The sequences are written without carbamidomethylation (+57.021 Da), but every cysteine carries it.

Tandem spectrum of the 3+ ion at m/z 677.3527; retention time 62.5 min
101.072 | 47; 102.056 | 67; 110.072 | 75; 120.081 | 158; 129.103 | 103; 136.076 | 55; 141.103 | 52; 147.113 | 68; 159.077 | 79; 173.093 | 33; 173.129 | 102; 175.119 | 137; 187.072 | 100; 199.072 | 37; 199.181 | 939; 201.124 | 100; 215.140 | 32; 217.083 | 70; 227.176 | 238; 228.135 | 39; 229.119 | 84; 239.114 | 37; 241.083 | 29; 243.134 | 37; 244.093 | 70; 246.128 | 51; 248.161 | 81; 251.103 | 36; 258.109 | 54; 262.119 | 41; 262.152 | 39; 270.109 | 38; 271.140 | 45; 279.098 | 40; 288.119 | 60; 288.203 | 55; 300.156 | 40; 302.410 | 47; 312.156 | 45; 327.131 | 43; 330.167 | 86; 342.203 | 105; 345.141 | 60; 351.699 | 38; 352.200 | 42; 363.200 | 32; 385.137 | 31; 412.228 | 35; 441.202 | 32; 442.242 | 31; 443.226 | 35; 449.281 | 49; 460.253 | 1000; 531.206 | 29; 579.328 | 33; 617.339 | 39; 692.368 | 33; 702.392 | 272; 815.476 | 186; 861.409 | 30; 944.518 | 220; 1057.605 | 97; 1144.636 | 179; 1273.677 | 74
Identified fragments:
y1 +R	175.12
y2 +S	262.15
y3 +T	363.20
y4 +P	460.25
y5 +K(gg)	702.39
y5++	351.70
y6 +L	815.48
y7 +E	944.52
y8 +L	1057.61
y9 +S	1144.64
y10 +E	1273.68
b2 +IL	227.18
b3 +D	342.20
y4-H2O	442.24
y4-NH3	443.23
y11-H2O++	692.37
a2	199.18
int DA-CO	159.08
int AT	173.09
int SL-CO	173.13
int DA	187.07
int TD-H2O	199.07
int SL	201.12
int LE-CO	215.14
int TD	217.08
int LD	229.12
int LE	243.13
int DQ	244.09
int QE	258.11
int DAT-H2O	270.11
int DAT	288.12
int LDA	300.16
int ESL-H2O	312.16
int TDQ-H2O	327.13
int ESL	330.17
int TDQ	345.14
imm(Q)	101.07
imm(E)	102.06
Proposed sequence: ILDATDQESLELK(gg)PTSR, probability 0.99
Modifications: a diglycine remnant of ubiquitin on K13
Formula: C85H144N24O33
Error: +1.7 ppm
Share of listed intensity explained: 79%
Source protein: Dyslexia-associated protein KIAA0319-like protein (KIAA0319L, Q8IZA0)
Location: 970-986
Protein's organism: Homo sapiens
Precursor neutral mass: 2029.036 Da

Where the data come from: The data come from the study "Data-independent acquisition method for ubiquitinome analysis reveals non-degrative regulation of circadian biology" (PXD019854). Organism of origin: Homo sapiens. Experimental condition: strain: U2OS; material: cells; treatment: MG132 (proteasome inhibitor); dose: 10 µM; time: 4 h; medium: DMEM with 10% fetal bovine serum; extract: diGly (K-ε-GG) antibody enrichment; fraction: pool P1. The sample was digested using trypsin. These are HCD spectra acquired on Q Exactive.